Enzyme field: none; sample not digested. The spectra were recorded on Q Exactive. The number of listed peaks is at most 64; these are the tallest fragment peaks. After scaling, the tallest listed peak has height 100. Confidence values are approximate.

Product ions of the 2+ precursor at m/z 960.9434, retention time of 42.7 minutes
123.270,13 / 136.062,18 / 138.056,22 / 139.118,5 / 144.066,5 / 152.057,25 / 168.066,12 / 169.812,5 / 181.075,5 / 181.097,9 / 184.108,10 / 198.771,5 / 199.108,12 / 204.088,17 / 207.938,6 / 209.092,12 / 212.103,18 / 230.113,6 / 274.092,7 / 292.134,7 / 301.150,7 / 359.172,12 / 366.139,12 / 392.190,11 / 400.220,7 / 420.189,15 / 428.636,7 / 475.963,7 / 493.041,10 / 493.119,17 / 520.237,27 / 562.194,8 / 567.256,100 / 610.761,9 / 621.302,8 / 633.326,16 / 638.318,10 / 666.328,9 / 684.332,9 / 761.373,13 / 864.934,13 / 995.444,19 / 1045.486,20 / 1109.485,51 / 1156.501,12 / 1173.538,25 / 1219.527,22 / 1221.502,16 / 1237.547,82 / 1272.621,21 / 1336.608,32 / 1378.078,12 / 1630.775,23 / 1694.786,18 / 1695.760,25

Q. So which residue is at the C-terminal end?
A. Glutamate (E)

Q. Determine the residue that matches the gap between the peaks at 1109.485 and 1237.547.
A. Observed 128.062, residue mass 128.059, matched to glutamine (Q).

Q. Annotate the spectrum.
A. 520.237 is y_4 | 633.326 is y_5 +L | 761.373 is y_6 +Q | 995.444 is y_8 +SM[Oxidation] | 1109.485 is y_9 +N | 1237.547 is y_10 +Q | 1336.608 is y_11 +V | 1694.786 is y_14 +PNF | 684.332 is b_6 | 1045.486 is y_9-CH4SO | 1219.527 is y_10-H2O | 610.761 is y_10-NH3++ | 1272.621 is y_11-CH4SO | 1630.775 is y_14-CH4SO | 209.092 is b_2-H2O | 420.189 is b_4-H2O | 567.256 is b_5-H2O | 666.328 is b_6-H2O | 199.108 is a_2 | 184.108 is int(PN-CO) | 212.103 is int(PN) | 359.172 is int(PNF)

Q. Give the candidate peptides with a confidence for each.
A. EPPNFVQNSM[Oxidation]QLSREE
Probability: 99%